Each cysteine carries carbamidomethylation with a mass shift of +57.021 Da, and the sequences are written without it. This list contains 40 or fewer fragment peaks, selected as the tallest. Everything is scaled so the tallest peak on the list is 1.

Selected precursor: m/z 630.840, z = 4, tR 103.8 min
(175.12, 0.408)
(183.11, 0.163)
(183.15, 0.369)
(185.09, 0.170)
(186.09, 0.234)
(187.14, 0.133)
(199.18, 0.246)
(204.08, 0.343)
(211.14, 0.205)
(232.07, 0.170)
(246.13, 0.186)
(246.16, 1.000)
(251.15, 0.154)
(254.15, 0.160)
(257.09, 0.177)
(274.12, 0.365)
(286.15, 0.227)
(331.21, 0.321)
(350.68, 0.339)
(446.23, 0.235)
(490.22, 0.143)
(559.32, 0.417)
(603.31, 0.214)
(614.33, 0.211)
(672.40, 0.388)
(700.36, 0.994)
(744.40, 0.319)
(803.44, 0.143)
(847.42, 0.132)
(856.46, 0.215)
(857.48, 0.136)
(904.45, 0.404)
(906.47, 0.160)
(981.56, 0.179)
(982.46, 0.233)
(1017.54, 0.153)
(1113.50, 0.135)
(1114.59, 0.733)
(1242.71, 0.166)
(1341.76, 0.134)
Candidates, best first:
1. LCANTGAQLHLVKPLGFPLEDAR	0.99
Explained intensity: 60%
Protein match: tRNA (cytidine(34)-2'-O)-methyltransferase (yibK, Q1LRT3)
Residues: 21-43
Organism: Cupriavidus metallidurans
Observed mass: 2519.331 Da
Order not shown by the fragments: L1-C2, A3-L11, V12-K13, E20-D21
Peaks accounted for: 175.12: y1 | 183.15: int. PL-CO | 186.09: int. AN | 204.08: int. CA-CO | 211.14: int. PL | 232.07: int. CA | 246.13: a2 | 246.16: y2 | 251.15: int. LH | 274.12: b2 | 350.68: y6++ | 490.22: y4 | 603.31: y5 | 700.36: y6 | 847.42: y7 | 904.45: y8 | 1017.54: y9 | 1114.59: y10 | 1341.76: y12

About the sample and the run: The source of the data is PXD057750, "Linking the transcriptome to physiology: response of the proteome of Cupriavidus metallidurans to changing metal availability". Species of origin: Cupriavidus metallidurans CH34. Experimental condition: medium: Tris-buffered mineral salt medium with sodium gluconate. Cleaved with trypsin. Fragment spectra were generated by HCD and measured on Orbitrap Exploris 480.